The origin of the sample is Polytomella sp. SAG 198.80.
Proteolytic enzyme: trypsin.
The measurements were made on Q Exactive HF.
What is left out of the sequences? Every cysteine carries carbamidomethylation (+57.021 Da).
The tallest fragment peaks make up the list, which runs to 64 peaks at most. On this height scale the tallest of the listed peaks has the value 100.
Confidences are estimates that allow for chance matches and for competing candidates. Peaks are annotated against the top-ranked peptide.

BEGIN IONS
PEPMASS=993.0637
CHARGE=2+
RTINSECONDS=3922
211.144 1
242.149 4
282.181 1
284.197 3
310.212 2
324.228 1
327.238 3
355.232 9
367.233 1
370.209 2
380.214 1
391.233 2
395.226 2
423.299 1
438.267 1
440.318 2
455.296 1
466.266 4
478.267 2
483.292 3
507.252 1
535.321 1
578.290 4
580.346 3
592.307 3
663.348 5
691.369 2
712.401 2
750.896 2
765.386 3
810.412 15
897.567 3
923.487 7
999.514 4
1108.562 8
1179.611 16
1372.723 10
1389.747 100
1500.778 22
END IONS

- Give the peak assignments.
  int. PI	211.144
int. LQ	242.149
int. PIA	282.181
b3	284.197
a4	327.238
b4	355.232
int. IANA	370.209
y3	391.233
y4	478.267
int. PIANAL	580.346
y5	592.307
y6	663.348
y14-NH3^2	750.896
y7	810.412
y8	923.487
y11	1179.611
y13-NH3	1372.723
y13	1389.747
y14-NH3	1500.778

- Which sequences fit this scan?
  IGLALQPIANALFANSPFK, near certain, 99%

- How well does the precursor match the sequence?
  m/z (calc) = 993.0646; error = -0.9 ppm.

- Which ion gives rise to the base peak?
  At m/z 1389.747 the ion is y13, which denotes the last 13 residues (PIANALFANSPFK), charge 1+.

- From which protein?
  Glutamate--cysteine ligase (PPAR00522_LOCUS14924, A0A7S0V987, Polytomella parva), residues 232 to 250.

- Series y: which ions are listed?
  y3, y4, y5, y6, y7, y8, y11 and y13.